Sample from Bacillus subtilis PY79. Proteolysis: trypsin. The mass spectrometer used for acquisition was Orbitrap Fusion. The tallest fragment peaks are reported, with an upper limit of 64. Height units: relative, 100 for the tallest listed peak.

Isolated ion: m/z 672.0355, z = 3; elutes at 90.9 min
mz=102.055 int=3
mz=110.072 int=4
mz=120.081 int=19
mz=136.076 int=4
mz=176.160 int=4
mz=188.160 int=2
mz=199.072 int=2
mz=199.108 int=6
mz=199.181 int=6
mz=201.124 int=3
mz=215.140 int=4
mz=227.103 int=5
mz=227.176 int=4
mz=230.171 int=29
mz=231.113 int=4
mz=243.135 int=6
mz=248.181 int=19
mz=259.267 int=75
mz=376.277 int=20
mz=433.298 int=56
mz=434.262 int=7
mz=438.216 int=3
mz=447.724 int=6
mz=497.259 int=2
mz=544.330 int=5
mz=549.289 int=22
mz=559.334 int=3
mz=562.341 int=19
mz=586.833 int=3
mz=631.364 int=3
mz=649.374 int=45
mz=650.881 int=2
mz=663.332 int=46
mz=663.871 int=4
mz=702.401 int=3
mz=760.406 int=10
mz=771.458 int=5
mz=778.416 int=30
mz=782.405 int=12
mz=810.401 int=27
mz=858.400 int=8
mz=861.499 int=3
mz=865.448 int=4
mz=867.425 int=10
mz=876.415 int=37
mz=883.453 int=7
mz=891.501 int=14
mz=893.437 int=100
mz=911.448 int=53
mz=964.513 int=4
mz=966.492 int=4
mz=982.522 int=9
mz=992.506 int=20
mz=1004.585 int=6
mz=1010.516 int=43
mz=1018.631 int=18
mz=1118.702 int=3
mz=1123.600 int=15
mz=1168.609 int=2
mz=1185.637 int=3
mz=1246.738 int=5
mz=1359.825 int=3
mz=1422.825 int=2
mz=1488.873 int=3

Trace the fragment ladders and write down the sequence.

In neutral form, the 3+ precursor at m/z 672.0355 has a mass of 2013.085 Da.

y ladder from the C-terminus, baseline water + proton = 19.018:
y1 376.277: +357.259 = K(+229.16)
y2 433.298: +57.021 = G
y3 562.341: +129.043 = E
y4 649.374: +87.033 = S
y5 778.416: +129.042 = E
y6 891.501: +113.085 = L/I
y7 1004.585: +113.084 = L/I
Delta mass, final y ion to intact peptide (MH+): 1009.51 = a gap of unknown composition

b ladder (N-terminus first), start = proton (1.007):
b2 434.262: +433.255 = possibly F + G, after taking off the terminal +229.16
b3 549.289: +115.027 = D
b4 663.332: +114.043 = N
b5 810.401: +147.069 = F
b6 911.448: +101.047 = T
b7 1010.516: +99.068 = V
b8 1123.600: +113.084 = L/I

Reading, N- to C-terminus: {433.255}DNFTVLLESEGK(+229.16) (unresolved stretches are given as masses). Read L as L or I.

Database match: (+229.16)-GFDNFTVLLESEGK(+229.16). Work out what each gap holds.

433.255: (+229.16)-GF, 433.253 by calculation
Calculated mass 2013.082 Da; observed 2013.085 Da.

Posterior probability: 99%
Annotation: Imm-E 102.055, Imm-F 120.081, internal LL-CO 199.181, internal TV 201.124, internal LE-CO 215.140, internal LL 227.176, cleaved tag 230.171, internal LE 243.135, y1 376.277, y2 433.298, b2 434.262, y3-H2O 544.330, b3 549.289, y3 562.341, y4-H2O 631.364, y4 649.374, b4 663.332, y5-H2O 760.406, y5 778.416, y12-NH3++ 782.405, b5 810.401, a6 883.453, y6 891.501, b6-H2O 893.437, b6 911.448, a7 982.522, b7-H2O 992.506, y7 1004.585, b7 1010.516, b8 1123.600